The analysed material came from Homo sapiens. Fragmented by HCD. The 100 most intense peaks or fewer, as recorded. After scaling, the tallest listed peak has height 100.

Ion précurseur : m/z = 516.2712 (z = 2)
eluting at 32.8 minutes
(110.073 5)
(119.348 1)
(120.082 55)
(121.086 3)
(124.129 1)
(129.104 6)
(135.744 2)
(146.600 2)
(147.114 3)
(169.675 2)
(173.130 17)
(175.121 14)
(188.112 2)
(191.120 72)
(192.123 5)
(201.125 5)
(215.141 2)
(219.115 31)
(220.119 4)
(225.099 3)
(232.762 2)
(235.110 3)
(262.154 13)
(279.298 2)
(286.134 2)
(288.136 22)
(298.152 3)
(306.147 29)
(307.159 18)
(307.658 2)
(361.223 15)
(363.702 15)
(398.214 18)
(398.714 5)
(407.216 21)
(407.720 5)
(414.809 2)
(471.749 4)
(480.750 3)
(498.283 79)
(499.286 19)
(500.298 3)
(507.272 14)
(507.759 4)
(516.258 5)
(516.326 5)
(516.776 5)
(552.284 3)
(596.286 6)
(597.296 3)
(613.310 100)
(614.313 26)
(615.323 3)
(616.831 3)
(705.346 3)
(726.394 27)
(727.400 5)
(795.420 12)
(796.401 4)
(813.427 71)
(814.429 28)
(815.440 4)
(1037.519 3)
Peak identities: y5 613.310; y4 498.283; a2 191.120; y7 813.427; imm(F) 120.082; b2 219.115; b3 306.147; y7 iso1 814.429; y6 726.394; y5 iso1 614.313; b3-H2O 288.136; y7 2+ 407.216; y4 iso1 499.286; y7-H2O 2+ 398.214; y5 2+ 307.159; int(SI-CO) 173.130; y6 2+ 363.702; y3 361.223; prec-H2O 2+ 507.272; y1 175.121; y2 262.154; y7-H2O 795.420; y5-NH3 596.286; a2 iso1 192.123; int(SI) 201.125; y7 2+ iso1 407.720; y7-H2O 2+ iso1 398.714; y6 iso1 727.400; imm(H) 110.073; prec-NH3 2+ 507.759; y7-NH3 796.401; b2 iso1 220.119; y8-H2O 2+ 471.749; y8 2+ 480.750; int(FS) 235.110; imm(F) iso1 121.086; y5-H2O 2+ 298.152; y5 2+ iso1 307.658
Peptide call: AFSIN[Deamidated]HVSR
ID confidence: 99%
Mods: deamidation on N5 | Error: +8.0 ppm | Backbone bonds with an ion: 8 of 8 | Protein: SUN domain-containing protein 1 (SUN1, O94901) | Position in protein: 101-109 | Order taken from the database: none